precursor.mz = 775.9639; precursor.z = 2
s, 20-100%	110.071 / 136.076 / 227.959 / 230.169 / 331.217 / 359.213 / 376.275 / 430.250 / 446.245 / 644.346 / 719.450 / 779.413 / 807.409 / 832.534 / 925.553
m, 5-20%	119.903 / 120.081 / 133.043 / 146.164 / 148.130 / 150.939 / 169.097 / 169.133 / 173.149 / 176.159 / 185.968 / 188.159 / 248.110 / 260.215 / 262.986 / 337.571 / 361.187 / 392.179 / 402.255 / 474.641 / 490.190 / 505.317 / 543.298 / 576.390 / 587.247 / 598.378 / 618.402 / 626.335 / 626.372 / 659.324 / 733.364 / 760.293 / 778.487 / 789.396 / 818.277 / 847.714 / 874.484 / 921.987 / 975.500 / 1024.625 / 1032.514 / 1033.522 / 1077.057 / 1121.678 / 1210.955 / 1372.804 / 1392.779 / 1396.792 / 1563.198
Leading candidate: (tmt)-Q(deam)APVFTTSLK(tmt)
ID confidence: 0.99
Close rivals: none in contention
Modifications: a TMT 6/10/11-plex tag on the N-terminus, deamidation on Q1 and a TMT 6/10/11-plex tag on K10
Molecular formula: C66[13C]8H121N13[15N]2O20
Matched intensity: 35%
Backbone bonds with an ion: 8 of 9
Organism: Drosophila melanogaster
Order not fixed by the main ion series: S8-L9
Peak labels:
376.275	y1 +K(tmt)
576.390	y3 +SL
778.487	y5 +TT
925.553	y6 +F
1024.625	y7 +V
1121.678	y8 +P
359.213	b1 +(tmt)-Q(deam)
430.250	b2 +A
626.372	b4 +PV
874.484	b6 +FT
331.217	a1
402.255	a2
598.378	a4
120.081	immonium F
230.169	tag ion

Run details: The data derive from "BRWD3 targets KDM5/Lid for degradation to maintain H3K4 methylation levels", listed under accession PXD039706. Organism(s): Drosophila melanogaster. The sample: material: embryos; time: 18-24 h after egg laying; extract: anti-HA immunoprecipitation; mixed conditions: BRWD3-HA IP and Oregon-R control IP, 3 replicates each. The proteins underwent trypsin digestion. Run on Orbitrap Fusion, fragmented with HCD.